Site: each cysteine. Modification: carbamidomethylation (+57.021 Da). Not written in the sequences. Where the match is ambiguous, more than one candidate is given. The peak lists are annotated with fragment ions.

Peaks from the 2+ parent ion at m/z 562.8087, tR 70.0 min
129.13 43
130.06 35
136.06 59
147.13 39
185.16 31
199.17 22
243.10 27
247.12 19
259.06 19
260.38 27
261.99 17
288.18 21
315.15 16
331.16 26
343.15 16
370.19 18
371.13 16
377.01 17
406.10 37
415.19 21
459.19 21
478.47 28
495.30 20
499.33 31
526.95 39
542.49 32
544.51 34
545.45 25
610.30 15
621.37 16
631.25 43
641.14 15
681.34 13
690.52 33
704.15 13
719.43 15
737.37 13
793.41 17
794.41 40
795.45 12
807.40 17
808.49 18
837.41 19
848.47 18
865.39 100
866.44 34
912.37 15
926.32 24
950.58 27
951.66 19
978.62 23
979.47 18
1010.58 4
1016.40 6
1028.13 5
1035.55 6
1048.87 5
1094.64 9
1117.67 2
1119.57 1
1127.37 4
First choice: unassigned

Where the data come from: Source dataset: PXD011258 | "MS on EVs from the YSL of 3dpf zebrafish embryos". The biological material was derived from Danio rerio. Conditions of this sample: material: extracellular vesicles. Digestion protease: trypsin. Data were collected with HCD fragmentation on LTQ Orbitrap. Low-resolution MS/MS; allow 0.5 m/z on fragment masses.